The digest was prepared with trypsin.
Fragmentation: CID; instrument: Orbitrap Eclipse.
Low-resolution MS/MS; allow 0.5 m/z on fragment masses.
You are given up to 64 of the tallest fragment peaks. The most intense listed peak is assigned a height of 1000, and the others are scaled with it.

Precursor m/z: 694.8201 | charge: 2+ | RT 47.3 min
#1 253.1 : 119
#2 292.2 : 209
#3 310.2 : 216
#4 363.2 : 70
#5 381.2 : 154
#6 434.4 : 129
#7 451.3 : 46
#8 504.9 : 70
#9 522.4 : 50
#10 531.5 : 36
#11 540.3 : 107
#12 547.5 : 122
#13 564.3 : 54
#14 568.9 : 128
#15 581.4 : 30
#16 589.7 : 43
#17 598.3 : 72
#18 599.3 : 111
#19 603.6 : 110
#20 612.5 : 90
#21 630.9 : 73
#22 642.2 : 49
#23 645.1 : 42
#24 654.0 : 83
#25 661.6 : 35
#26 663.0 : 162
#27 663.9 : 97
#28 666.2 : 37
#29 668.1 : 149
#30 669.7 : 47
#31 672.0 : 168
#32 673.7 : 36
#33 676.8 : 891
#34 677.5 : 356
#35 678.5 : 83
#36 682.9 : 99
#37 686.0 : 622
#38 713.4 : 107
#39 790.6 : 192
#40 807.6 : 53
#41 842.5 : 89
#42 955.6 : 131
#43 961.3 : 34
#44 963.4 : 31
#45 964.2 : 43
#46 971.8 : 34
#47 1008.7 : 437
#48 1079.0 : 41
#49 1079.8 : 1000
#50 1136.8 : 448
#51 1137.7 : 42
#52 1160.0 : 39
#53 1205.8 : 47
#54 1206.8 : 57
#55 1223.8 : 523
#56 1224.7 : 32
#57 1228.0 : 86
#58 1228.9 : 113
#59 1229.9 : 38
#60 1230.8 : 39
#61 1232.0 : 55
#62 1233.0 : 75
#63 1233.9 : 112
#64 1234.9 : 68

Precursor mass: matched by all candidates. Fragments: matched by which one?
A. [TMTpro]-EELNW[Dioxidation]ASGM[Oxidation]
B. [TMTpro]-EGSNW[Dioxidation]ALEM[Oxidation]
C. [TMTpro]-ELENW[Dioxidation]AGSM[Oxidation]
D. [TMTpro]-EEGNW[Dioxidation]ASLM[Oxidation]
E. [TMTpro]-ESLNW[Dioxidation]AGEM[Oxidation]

C, that is, [TMTpro]-ELENW[Dioxidation]AGSM[Oxidation]. The b and y ions that match come to 11 for A, 3 for B, 15 for C, 3 for D and 3 for E.

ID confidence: 0.90
Matched peaks:
y_2: 253.1
y_3: 310.2
y_4: 381.2
y_5: 599.3
y_6: 713.4
y_7: 842.5
y_8: 955.6
b_1: 434.4
b_2: 547.5
b_3: 676.8
b_4: 790.6
b_5: 1008.7
b_6: 1079.8
b_7: 1136.8
b_8: 1223.8
y_3-18: 292.2
y_4-18: 363.2
y_5-18: 581.4
b_8-18: 1205.8
b_8-17: 1206.8
prec-18(2+): 686.0
b_7 isotope: 1137.7
b_8 isotope: 1224.7